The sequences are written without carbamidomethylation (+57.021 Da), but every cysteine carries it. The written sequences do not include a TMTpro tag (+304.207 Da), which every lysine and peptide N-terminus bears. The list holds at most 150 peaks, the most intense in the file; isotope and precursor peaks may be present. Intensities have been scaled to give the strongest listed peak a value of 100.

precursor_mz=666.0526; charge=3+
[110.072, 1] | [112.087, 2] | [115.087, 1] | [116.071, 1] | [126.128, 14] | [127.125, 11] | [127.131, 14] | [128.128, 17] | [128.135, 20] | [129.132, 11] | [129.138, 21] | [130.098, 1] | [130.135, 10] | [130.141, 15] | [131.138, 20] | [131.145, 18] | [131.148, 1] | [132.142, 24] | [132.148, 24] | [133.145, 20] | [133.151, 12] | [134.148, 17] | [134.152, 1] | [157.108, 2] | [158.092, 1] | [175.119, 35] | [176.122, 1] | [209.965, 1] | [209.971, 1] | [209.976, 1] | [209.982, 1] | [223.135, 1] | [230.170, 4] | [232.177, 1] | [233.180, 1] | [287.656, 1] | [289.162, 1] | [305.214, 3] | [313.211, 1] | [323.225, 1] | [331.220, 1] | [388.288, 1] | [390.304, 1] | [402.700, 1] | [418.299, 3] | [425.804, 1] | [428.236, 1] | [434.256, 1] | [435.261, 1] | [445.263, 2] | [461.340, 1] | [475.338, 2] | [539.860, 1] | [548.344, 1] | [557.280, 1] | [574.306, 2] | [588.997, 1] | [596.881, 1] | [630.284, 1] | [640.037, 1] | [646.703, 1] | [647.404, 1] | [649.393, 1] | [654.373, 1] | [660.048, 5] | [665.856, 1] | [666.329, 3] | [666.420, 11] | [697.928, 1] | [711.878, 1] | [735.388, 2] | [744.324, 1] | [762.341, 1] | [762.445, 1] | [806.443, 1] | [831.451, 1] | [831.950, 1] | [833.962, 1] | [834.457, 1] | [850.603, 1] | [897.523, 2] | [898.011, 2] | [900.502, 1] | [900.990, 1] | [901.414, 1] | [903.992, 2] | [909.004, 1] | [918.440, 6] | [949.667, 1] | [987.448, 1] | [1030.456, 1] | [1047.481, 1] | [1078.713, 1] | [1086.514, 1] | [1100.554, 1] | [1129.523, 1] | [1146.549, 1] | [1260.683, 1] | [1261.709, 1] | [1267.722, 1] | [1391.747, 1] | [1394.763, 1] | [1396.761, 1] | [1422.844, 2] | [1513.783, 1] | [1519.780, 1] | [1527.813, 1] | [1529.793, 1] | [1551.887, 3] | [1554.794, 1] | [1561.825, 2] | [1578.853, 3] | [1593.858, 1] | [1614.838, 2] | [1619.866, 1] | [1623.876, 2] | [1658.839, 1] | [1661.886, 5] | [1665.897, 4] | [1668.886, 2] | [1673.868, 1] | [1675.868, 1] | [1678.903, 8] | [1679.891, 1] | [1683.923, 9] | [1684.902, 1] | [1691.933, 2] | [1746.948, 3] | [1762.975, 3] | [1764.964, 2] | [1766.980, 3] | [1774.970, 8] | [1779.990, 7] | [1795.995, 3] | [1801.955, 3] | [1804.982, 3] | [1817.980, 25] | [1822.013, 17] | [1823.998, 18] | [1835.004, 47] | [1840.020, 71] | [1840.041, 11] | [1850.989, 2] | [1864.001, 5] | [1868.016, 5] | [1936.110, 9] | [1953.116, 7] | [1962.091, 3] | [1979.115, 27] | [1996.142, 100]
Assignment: IKVENTEENRR [99%]
PTMs: only the fixed ones
Theoretical neutral mass: 1995.1358 Da
Matched intensity: 54%
Cleavages seen: 10 of 10
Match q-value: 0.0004
Protein match: Fructose-bisphosphate aldolase (ALDOB, A0A9F3VZ23)
Residues: 45-55
Protein's organism: Python bivittatus
Order taken from the database: none
Matched peaks:
m/z 112.09: imm R-NH3
m/z 126.13: reporter
m/z 127.13: reporter
m/z 127.13: reporter
m/z 128.13: reporter
m/z 128.14: reporter
m/z 129.13: reporter
m/z 129.14: reporter
m/z 130.14: reporter
m/z 130.14: reporter
m/z 131.14: reporter
m/z 131.15: reporter
m/z 131.15: reporter
m/z 132.14: reporter
m/z 132.15: reporter
m/z 133.15: reporter
m/z 133.15: reporter
m/z 134.15: reporter
m/z 134.15: reporter
m/z 157.11: y1-H2O
m/z 158.09: y1-NH3
m/z 175.12: y1
m/z 176.12: y1 isotope
m/z 223.14: y3 2+
m/z 287.66: y4 2+
m/z 305.21: cleaved tag
m/z 313.21: y2-H2O
m/z 331.22: y2
m/z 390.30: a1
m/z 402.70: y6 2+
m/z 418.30: b1
m/z 425.80: b2 2+
m/z 428.24: y3-NH3
m/z 445.26: y3
m/z 475.34: b3 2+
m/z 539.86: b4 2+
m/z 557.28: y4-NH3
m/z 574.31: y4
m/z 596.88: b5 2+
m/z 647.40: b6 2+
m/z 660.05: precursor-H2O 3+
m/z 850.60: b2
m/z 901.41: y7-NH3
m/z 918.44: y7
m/z 949.67: b3
m/z 1030.46: y8-NH3
m/z 1047.48: y8
m/z 1078.71: b4
m/z 1129.52: y9-NH3
m/z 1146.55: y9
m/z 1422.84: b7
m/z 1551.89: b8
m/z 1561.83: y10-NH3
m/z 1578.85: y10
m/z 1996.14: precursor

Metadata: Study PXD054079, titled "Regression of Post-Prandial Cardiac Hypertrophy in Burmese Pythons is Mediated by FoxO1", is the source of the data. The origin of the sample is Python bivittatus. Recorded for this sample: material: heart ventricle tissue; mixed: pooled feeding timepoints (TMT multiplex). The proteins were cleaved with trypsin. Measurements were performed with Q Exactive HF-X as the instrument. Fragment m/z values are singly charged equivalents where a charge could be assigned, and as recorded otherwise.